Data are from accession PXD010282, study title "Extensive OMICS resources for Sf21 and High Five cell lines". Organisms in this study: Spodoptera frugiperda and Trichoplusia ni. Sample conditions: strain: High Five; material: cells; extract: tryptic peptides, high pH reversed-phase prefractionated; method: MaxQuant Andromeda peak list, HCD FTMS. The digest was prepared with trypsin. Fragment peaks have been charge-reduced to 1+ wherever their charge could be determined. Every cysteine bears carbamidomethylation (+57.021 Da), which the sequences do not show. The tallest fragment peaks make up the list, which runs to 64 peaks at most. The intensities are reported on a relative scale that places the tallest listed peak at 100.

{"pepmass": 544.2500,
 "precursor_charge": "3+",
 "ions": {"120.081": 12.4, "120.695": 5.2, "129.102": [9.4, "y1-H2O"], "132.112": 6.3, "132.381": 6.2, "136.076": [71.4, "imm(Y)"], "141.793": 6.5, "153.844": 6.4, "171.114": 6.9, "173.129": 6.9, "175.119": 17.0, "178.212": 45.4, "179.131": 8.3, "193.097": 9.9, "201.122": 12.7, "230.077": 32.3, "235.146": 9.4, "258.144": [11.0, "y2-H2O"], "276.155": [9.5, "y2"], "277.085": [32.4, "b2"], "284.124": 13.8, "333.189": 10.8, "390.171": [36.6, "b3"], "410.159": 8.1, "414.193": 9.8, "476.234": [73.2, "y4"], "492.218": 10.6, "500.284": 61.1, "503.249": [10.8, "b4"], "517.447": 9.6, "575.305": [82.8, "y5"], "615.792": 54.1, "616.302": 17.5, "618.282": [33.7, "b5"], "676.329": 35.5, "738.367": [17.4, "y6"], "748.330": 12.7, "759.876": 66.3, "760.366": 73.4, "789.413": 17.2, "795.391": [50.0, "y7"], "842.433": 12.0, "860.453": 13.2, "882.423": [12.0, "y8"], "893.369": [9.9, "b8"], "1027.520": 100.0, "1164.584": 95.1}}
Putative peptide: M(ox)ELIDMSGYVAEEK (0.99)
Modifications: oxidation on M1
Chemical formula: C69H111N15O26S2
Theoretical neutral mass: 1629.7266 Da
Mass error: +1.0 ppm
Share of listed intensity explained: 36%
Backbone bonds with an ion: 10 of 13
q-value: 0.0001
Order taken from the database: M1-E2, A11-E12, E13-K14